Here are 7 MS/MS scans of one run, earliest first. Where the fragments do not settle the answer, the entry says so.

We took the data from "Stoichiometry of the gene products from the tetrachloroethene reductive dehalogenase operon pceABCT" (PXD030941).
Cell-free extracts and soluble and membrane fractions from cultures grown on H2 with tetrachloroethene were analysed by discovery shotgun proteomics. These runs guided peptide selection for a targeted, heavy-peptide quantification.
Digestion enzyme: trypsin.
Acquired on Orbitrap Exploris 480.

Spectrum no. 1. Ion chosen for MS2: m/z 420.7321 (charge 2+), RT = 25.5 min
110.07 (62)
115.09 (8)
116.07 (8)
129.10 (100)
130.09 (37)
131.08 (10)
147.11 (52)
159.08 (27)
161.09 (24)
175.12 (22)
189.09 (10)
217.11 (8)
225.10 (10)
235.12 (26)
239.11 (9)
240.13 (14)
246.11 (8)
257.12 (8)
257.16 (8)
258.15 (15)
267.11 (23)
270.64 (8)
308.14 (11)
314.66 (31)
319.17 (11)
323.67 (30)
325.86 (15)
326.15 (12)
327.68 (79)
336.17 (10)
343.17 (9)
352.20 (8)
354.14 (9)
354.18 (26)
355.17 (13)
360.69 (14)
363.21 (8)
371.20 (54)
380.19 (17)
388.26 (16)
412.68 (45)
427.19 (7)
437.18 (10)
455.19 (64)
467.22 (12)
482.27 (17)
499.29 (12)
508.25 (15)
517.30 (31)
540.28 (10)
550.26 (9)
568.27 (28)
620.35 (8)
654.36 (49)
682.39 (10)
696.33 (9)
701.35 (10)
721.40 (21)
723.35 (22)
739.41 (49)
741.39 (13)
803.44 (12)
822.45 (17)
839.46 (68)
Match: TGSIKPHT [near certain, 99%]
Precursor neutral mass: 839.450 Da
Explained peaks:
110.07 (62) "H immonium"
115.09 (8) "?"
116.07 (8) "?"
129.10 (100) "?"
130.09 (37) "?"
131.08 (10) "a2"
147.11 (52) "?"
159.08 (27) "b2"
161.09 (24) "?"
175.12 (22) "?"
189.09 (10) "?"
217.11 (8) "?"
225.10 (10) "?"
235.12 (26) "?"
239.11 (9) "y2-H2O"
240.13 (14) "?"
246.11 (8) "b3"
257.12 (8) "y2"
257.16 (8) "?"
258.15 (15) "?"
267.11 (23) "?"
270.64 (8) "?"
308.14 (11) "?"
314.66 (31) "?"
319.17 (11) "?"
323.67 (30) "?"
325.86 (15) "?"
326.15 (12) "?"
327.68 (79) "?"
336.17 (10) "y3-H2O"
343.17 (9) "?"
352.20 (8) "b7-H2O(2+)"
354.14 (9) "?"
354.18 (26) "y3"
355.17 (13) "?"
360.69 (14) "?"
363.21 (8) "?"
371.20 (54) "?"
380.19 (17) "?"
388.26 (16) "?"
412.68 (45) "?"
427.19 (7) "?"
437.18 (10) "?"
455.19 (64) "?"
467.22 (12) "?"
482.27 (17) "y4"
499.29 (12) "?"
508.25 (15) "?"
517.30 (31) "?"
540.28 (10) "?"
550.26 (9) "?"
568.27 (28) "?"
620.35 (8) "?"
654.36 (49) "?"
682.39 (10) "y6"
696.33 (9) "?"
701.35 (10) "?"
721.40 (21) "b7"
723.35 (22) "?"
739.41 (49) "y7"
741.39 (13) "?"
803.44 (12) "?"
822.45 (17) "?"
839.46 (68) "?"

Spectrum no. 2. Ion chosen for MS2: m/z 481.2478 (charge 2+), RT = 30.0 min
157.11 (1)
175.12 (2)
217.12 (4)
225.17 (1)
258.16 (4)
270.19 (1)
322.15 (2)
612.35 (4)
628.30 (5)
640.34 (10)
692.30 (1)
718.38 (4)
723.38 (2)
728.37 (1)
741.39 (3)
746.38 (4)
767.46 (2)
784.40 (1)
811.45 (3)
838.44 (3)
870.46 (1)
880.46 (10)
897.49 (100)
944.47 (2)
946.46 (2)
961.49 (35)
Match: RLPSGEM[Oxidation]R [likely, 65%]; or anything else [long shot, 35%]
Precursor neutral mass: 960.481 Da
Explained peaks:
157.11 (1) "y1-H2O"
175.12 (2) "y1"
217.12 (4) "?"
225.17 (1) "?"
258.16 (4) "y2-CH4SO"
270.19 (1) "b2"
322.15 (2) "y2"
612.35 (4) "a6"
628.30 (5) "y6-CH4SO"
640.34 (10) "b6"
692.30 (1) "y6"
718.38 (4) "?"
723.38 (2) "b7-CH4SO"
728.37 (1) "?"
741.39 (3) "y7-CH4SO"
746.38 (4) "?"
767.46 (2) "?"
784.40 (1) "?"
811.45 (3) "?"
838.44 (3) "?"
870.46 (1) "?"
880.46 (10) "?"
897.49 (100) "?"
944.47 (2) "?"
946.46 (2) "?"
961.49 (35) "p"

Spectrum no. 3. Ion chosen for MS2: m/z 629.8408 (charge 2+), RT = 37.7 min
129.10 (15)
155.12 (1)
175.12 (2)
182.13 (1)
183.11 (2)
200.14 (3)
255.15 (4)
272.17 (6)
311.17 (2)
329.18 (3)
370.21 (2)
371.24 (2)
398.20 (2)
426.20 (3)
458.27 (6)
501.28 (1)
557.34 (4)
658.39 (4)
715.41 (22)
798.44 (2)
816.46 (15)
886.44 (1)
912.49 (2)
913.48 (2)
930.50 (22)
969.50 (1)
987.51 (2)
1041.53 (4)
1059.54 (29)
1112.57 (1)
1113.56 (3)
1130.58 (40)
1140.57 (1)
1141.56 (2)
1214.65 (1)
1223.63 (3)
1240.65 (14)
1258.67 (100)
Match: KAENTGTVSVPR [near certain, 99%]
Precursor neutral mass: 1257.667 Da
Explained peaks:
129.10 (15) "?"
155.12 (1) "?"
175.12 (2) "y1"
182.13 (1) "b2-H2O"
183.11 (2) "b2-NH3"
200.14 (3) "b2"
255.15 (4) "y2-NH3"
272.17 (6) "y2"
311.17 (2) "b3-H2O"
329.18 (3) "b3"
370.21 (2) "?"
371.24 (2) "y3"
398.20 (2) "?"
426.20 (3) "b4-NH3"
458.27 (6) "y4"
501.28 (1) "?"
557.34 (4) "y5"
658.39 (4) "y6"
715.41 (22) "y7"
798.44 (2) "y8-H2O"
816.46 (15) "y8"
886.44 (1) "?"
912.49 (2) "y9-H2O"
913.48 (2) "y9-NH3"
930.50 (22) "y9"
969.50 (1) "b10-H2O"
987.51 (2) "b10"
1041.53 (4) "y10-H2O"
1059.54 (29) "y10"
1112.57 (1) "y11-H2O"
1113.56 (3) "y11-NH3"
1130.58 (40) "y11"
1140.57 (1) "?"
1141.56 (2) "?"
1214.65 (1) "?"
1223.63 (3) "?"
1240.65 (14) "?"
1258.67 (100) "p"

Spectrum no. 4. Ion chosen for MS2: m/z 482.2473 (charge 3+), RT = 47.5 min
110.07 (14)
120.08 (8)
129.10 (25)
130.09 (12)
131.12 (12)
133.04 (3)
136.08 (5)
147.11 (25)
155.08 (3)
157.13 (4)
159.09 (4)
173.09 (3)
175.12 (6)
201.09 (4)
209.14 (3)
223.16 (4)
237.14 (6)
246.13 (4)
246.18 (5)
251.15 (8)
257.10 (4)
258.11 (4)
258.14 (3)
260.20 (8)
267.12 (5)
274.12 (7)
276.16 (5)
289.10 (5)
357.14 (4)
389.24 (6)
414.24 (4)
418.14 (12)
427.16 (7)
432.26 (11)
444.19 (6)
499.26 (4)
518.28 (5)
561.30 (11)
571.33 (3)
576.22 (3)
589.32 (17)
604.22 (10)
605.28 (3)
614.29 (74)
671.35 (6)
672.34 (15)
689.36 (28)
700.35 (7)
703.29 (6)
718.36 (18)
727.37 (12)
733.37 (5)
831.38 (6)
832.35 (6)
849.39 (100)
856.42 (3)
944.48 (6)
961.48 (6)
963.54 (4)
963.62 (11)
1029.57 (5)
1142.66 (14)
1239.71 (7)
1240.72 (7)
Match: TRPSGDIEAELEK [near certain, 99%]
Precursor neutral mass: 1443.720 Da
Explained peaks:
110.07 (14) "?"
120.08 (8) "?"
129.10 (25) "y1-H2O"
130.09 (12) "y1-NH3"
131.12 (12) "?"
133.04 (3) "?"
136.08 (5) "?"
147.11 (25) "y1"
155.08 (3) "?"
157.13 (4) "?"
159.09 (4) "?"
173.09 (3) "?"
175.12 (6) "?"
201.09 (4) "?"
209.14 (3) "?"
223.16 (4) "?"
237.14 (6) "?"
246.13 (4) "?"
246.18 (5) "?"
251.15 (8) "?"
257.10 (4) "?"
258.11 (4) "?"
258.14 (3) "y2-H2O"
260.20 (8) "?"
267.12 (5) "?"
274.12 (7) "?"
276.16 (5) "y2"
289.10 (5) "?"
357.14 (4) "internal PSGD"
389.24 (6) "y3"
414.24 (4) "?"
418.14 (12) "?"
427.16 (7) "?"
432.26 (11) "?"
444.19 (6) "?"
499.26 (4) "b5"
518.28 (5) "y4"
561.30 (11) "?"
571.33 (3) "?"
576.22 (3) "?"
589.32 (17) "y5"
604.22 (10) "?"
605.28 (3) "?"
614.29 (74) "b6"
671.35 (6) "?"
672.34 (15) "?"
689.36 (28) "?"
700.35 (7) "y6-H2O"
703.29 (6) "?"
718.36 (18) "y6"
727.37 (12) "b7"
733.37 (5) "?"
831.38 (6) "?"
832.35 (6) "?"
849.39 (100) "?"
856.42 (3) "b8"
944.48 (6) "?"
961.48 (6) "?"
963.54 (4) "?"
963.62 (11) "?"
1029.57 (5) "?"
1142.66 (14) "?"
1239.71 (7) "?"
1240.72 (7) "?"

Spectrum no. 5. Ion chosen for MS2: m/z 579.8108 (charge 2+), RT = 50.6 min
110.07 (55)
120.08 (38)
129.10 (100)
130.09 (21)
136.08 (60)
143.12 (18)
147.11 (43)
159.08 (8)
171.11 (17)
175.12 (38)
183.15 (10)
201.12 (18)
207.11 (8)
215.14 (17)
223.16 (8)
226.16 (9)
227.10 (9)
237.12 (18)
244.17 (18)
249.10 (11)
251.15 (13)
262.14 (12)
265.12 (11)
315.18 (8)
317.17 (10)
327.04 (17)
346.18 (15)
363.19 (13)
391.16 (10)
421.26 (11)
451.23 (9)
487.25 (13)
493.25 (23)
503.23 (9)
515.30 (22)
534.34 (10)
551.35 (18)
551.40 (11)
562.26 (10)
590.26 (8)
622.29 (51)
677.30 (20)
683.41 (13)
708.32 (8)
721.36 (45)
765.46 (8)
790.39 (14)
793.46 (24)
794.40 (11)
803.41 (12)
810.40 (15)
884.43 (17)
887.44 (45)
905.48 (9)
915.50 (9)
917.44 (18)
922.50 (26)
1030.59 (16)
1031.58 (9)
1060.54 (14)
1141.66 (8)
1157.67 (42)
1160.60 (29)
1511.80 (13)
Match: KDIIVSHEAF [very likely, 85%]; or anything else [long shot, 15%]
Precursor neutral mass: 1157.607 Da
Explained peaks:
110.07 (55) "H immonium"
120.08 (38) "F immonium"
129.10 (100) "?"
130.09 (21) "?"
136.08 (60) "?"
143.12 (18) "?"
147.11 (43) "?"
159.08 (8) "?"
171.11 (17) "?"
175.12 (38) "?"
183.15 (10) "?"
201.12 (18) "?"
207.11 (8) "?"
215.14 (17) "?"
223.16 (8) "?"
226.16 (9) "?"
227.10 (9) "b2-NH3"
237.12 (18) "y2"
244.17 (18) "?"
249.10 (11) "?"
251.15 (13) "?"
262.14 (12) "?"
265.12 (11) "?"
315.18 (8) "?"
317.17 (10) "?"
327.04 (17) "?"
346.18 (15) "?"
363.19 (13) "?"
391.16 (10) "?"
421.26 (11) "?"
451.23 (9) "?"
487.25 (13) "?"
493.25 (23) "?"
503.23 (9) "y4"
515.30 (22) "?"
534.34 (10) "?"
551.35 (18) "b5-H2O"
551.40 (11) "?"
562.26 (10) "?"
590.26 (8) "y5"
622.29 (51) "?"
677.30 (20) "?"
683.41 (13) "?"
708.32 (8) "?"
721.36 (45) "?"
765.46 (8) "a7"
790.39 (14) "?"
793.46 (24) "b7"
794.40 (11) "?"
803.41 (12) "?"
810.40 (15) "?"
884.43 (17) "?"
887.44 (45) "?"
905.48 (9) "b8-NH3"
915.50 (9) "y8"
917.44 (18) "?"
922.50 (26) "b8"
1030.59 (16) "?"
1031.58 (9) "?"
1060.54 (14) "?"
1141.66 (8) "?"
1157.67 (42) "?"
1160.60 (29) "?"
1511.80 (13) "?"

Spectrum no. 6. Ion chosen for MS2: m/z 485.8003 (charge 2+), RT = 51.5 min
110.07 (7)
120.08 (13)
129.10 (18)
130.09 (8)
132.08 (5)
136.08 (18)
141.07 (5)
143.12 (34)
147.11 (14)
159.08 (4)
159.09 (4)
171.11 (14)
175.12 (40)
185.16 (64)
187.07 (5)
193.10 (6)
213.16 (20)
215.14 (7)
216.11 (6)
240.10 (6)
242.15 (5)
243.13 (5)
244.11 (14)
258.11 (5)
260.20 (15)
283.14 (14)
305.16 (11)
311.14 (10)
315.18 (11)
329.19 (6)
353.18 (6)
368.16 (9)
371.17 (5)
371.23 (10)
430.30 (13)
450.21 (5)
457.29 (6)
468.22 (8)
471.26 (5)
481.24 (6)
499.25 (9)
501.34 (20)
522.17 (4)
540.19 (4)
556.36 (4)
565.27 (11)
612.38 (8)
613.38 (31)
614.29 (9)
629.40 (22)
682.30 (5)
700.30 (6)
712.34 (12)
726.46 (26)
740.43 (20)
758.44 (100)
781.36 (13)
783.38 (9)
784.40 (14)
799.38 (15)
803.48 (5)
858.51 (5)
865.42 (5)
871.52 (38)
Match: VLEQAGLIK [near certain, 99%]
Precursor neutral mass: 969.586 Da
Explained peaks:
110.07 (7) "?"
120.08 (13) "?"
129.10 (18) "y1-H2O"
130.09 (8) "y1-NH3"
132.08 (5) "?"
136.08 (18) "?"
141.07 (5) "?"
143.12 (34) "?"
147.11 (14) "y1"
159.08 (4) "?"
159.09 (4) "?"
171.11 (14) "?"
175.12 (40) "?"
185.16 (64) "a2"
187.07 (5) "?"
193.10 (6) "?"
213.16 (20) "b2"
215.14 (7) "?"
216.11 (6) "?"
240.10 (6) "?"
242.15 (5) "internal AGL"
243.13 (5) "?"
244.11 (14) "?"
258.11 (5) "?"
260.20 (15) "y2"
283.14 (14) "?"
305.16 (11) "?"
311.14 (10) "?"
315.18 (11) "?"
329.19 (6) "?"
353.18 (6) "?"
368.16 (9) "?"
371.17 (5) "?"
371.23 (10) "?"
430.30 (13) "y4"
450.21 (5) "?"
457.29 (6) "?"
468.22 (8) "?"
471.26 (5) "?"
481.24 (6) "?"
499.25 (9) "?"
501.34 (20) "y5"
522.17 (4) "?"
540.19 (4) "?"
556.36 (4) "?"
565.27 (11) "?"
612.38 (8) "?"
613.38 (31) "?"
614.29 (9) "?"
629.40 (22) "y6"
682.30 (5) "?"
700.30 (6) "?"
712.34 (12) "?"
726.46 (26) "?"
740.43 (20) "y7-H2O"
758.44 (100) "y7"
781.36 (13) "?"
783.38 (9) "?"
784.40 (14) "?"
799.38 (15) "?"
803.48 (5) "?"
858.51 (5) "?"
865.42 (5) "?"
871.52 (38) "y8"

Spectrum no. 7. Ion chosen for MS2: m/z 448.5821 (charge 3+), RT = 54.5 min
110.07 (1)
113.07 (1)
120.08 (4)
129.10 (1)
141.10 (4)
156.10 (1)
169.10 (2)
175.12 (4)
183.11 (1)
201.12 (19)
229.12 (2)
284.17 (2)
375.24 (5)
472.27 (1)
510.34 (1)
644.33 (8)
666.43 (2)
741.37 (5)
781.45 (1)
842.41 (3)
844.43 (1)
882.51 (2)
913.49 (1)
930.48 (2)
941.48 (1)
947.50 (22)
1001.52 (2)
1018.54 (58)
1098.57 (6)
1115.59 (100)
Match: VGGTFTDGVLIHK [very likely, 90%]
Precursor neutral mass: 1342.724 Da
Explained peaks:
110.07 (1) "H immonium"
113.07 (1) "?"
120.08 (4) "F immonium"
129.10 (1) "a2"
141.10 (4) "?"
156.10 (1) "?"
169.10 (2) "?"
175.12 (4) "?"
183.11 (1) "?"
201.12 (19) "?"
229.12 (2) "?"
284.17 (2) "y2"
375.24 (5) "?"
472.27 (1) "?"
510.34 (1) "y4"
644.33 (8) "?"
666.43 (2) "y6"
741.37 (5) "?"
781.45 (1) "y7"
842.41 (3) "?"
844.43 (1) "?"
882.51 (2) "y8"
913.49 (1) "?"
930.48 (2) "?"
941.48 (1) "?"
947.50 (22) "?"
1001.52 (2) "?"
1018.54 (58) "?"
1098.57 (6) "?"
1115.59 (100) "?"